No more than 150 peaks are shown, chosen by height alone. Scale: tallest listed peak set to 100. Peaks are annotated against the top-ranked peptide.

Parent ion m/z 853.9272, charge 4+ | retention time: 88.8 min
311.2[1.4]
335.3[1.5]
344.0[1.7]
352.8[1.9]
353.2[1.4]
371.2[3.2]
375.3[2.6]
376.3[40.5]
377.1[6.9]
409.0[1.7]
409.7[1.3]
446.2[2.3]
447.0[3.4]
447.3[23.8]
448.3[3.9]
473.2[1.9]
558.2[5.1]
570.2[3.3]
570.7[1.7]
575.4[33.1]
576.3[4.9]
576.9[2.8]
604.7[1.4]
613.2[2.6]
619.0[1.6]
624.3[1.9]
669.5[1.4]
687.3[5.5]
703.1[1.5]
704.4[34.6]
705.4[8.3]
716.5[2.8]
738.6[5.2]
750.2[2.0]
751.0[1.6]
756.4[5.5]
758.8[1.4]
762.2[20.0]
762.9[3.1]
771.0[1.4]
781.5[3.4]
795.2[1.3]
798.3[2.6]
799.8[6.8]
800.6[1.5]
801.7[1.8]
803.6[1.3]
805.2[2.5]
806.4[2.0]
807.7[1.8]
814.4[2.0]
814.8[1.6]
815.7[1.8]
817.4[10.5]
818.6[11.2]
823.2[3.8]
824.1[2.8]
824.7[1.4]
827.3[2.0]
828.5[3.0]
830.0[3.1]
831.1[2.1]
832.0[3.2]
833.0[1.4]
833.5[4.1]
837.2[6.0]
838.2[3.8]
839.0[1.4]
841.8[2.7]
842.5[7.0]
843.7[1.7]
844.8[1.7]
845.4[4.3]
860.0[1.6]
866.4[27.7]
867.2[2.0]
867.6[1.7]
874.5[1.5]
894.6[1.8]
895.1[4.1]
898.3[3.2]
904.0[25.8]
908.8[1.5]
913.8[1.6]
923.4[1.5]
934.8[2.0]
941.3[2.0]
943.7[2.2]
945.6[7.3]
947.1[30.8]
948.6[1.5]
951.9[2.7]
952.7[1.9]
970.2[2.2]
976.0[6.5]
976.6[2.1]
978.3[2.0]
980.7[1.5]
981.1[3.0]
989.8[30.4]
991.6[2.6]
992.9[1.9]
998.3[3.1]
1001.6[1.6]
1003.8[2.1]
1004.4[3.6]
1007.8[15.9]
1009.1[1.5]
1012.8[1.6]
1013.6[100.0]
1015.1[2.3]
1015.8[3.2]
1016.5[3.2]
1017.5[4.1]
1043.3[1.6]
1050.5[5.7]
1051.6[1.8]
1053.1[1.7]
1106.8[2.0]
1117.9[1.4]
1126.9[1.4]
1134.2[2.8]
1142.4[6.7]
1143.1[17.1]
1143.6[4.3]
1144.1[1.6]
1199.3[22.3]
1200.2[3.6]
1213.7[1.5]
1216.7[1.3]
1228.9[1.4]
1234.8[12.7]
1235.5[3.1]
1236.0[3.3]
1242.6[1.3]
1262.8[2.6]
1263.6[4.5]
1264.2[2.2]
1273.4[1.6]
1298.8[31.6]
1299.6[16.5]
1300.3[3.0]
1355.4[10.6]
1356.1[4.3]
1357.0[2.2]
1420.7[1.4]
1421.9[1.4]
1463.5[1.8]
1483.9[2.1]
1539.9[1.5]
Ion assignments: 376.3 -> y(1)+ +K[TMT6plex]; 447.3 -> y(2)+ +A; 575.4 -> y(3)+ +Q; 704.4 -> y(4)+ +E; 817.4 -> y(5)+ +I; 945.6 -> y(7)+ +GA; 1016.5 -> y(8)+ +A; 762.2 -> b(20)+++; 1199.3 -> b(21)++ +I; 1234.8 -> b(22)++ +A; 1298.8 -> b(24)++ +GA; 866.4 -> b(24)+++; 1355.4 -> b(25)++ +I; 904.0 -> b(25)+++; 947.1 -> b(26)+++ +E; 1483.9 -> b(27)++ +Q; 989.8 -> b(27)+++; 377.1 -> y(1)+ isotope; 448.3 -> y(2)+ isotope; 576.3 -> y(3)+ isotope; 705.4 -> y(4)+ isotope
Rank 1: YEAYGWHVQHVQDGNTNVNAIAGAIEQAK[TMT6plex] (prob. 0.99)
Calculated mass: 3411.6799 Da; Error: -0.1 ppm; Explained intensity: 45%; Protein match: Transketolase (PCC_0465, B1X4N5); Precursor neutral mass: 3411.680 Da; Residues whose order the peaks leave open: Y1-A20, G23-A24

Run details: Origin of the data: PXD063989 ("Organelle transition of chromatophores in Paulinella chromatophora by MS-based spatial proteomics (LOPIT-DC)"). Derived from Paulinella chromatophora. Recorded for this sample: material: cells; channels: 10 differential centrifugation fractions plus whole cell lysate. Proteins were proteolysed with trypsin. Fragmentation was carried out by CID, with Orbitrap Fusion Lumos as the instrument. MS2 resolution: low (0.5 m/z tolerance).